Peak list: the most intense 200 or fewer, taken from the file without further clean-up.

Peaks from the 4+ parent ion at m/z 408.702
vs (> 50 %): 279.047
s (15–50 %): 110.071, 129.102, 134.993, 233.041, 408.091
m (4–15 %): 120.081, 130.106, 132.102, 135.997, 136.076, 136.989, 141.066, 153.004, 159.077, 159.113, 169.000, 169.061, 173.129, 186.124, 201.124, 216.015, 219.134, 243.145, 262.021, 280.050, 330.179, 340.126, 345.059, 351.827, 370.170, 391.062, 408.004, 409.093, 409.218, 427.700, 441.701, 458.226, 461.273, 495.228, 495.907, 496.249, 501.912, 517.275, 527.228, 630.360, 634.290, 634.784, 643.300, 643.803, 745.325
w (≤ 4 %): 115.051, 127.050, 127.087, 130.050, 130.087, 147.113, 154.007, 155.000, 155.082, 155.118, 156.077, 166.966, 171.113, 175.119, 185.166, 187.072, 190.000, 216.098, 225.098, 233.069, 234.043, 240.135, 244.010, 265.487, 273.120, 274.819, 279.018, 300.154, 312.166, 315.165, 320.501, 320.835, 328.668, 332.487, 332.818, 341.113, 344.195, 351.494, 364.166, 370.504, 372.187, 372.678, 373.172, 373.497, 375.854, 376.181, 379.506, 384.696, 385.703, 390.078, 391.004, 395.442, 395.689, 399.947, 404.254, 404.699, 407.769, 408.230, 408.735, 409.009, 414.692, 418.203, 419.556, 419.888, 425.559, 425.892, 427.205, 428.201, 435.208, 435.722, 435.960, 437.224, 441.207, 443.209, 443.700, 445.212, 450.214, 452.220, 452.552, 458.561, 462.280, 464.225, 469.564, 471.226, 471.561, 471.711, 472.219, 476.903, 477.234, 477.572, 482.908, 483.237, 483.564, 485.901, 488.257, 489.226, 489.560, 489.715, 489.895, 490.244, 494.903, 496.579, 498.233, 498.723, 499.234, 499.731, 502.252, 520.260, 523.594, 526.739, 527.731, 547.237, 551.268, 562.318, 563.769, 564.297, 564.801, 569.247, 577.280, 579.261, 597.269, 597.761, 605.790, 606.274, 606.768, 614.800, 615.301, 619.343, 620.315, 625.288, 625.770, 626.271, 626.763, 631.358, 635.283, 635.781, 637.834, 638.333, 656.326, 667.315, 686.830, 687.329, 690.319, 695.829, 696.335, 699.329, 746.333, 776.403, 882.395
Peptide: QGGDFTRHNGTGGKSI (high)
Mods: none | Elemental formula: C67H106N24O24 | Theoretical neutral mass: 1630.7812 Da | Share of listed intensity explained: 24% | Protein match: Peptidyl-prolyl cis-trans isomerase A (PPIA, P62937) | Position in protein: 63-78 | Measured neutral mass: 1630.779 Da | Order not shown by the fragments: G3-D4, T6-R7
Assigned peaks: H immonium 110.071, F immonium 120.081, y1 132.102, b2-NH3 169.061, y2-H2O 201.124, internal GTG 216.098, y2 219.134, b3-H2O 225.098, internal GGK 243.145, internal NGT 273.120, internal GGKS 330.179, b4-H2O 340.126, b4-NH3 341.113, internal TGGK 344.195, b7-H2O(2+) 372.678, b7-NH3(2+) 373.172, y4 404.254, y12(3+) 425.559, y9-NH3(2+) 427.205, y9(2+) 435.722, b8-H2O(2+) 441.207, b8-NH3(2+) 441.701, b8(2+) 450.214, y5 461.273, y5 isotope 462.280, y14(3+) 482.908, b9-H2O(2+) 498.233, b9-NH3(2+) 498.723, y15(3+) 501.912, b10-H2O(2+) 526.739, b10-NH3(2+) 527.228, b10-NH3(2+) isotope 527.731, y6 562.318, y11(2+) 564.297, y11(2+) isotope 564.801, b12-NH3(2+) 606.274, y7 619.343, b13-H2O(2+) 634.290, b13-NH3(2+) 634.784, b13-NH3(2+) isotope 635.283, b13-NH3(2+) 2nd isotope 635.781, y12(2+) 637.834, y12(2+) isotope 638.333, b13(2+) 643.300, b13(2+) isotope 643.803, y13-NH3(2+) 686.830, y13-NH3(2+) isotope 687.329, b7-NH3 745.325, b7-NH3 isotope 746.333, b8-NH3 882.395

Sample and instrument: The study's record names Escherichia coli and Homo sapiens. Sample conditions: strain: A549; material: cells. Peptides analyzed as is, no protease digest. Fragmentation was carried out by HCD, with Orbitrap Exploris 480 as the instrument.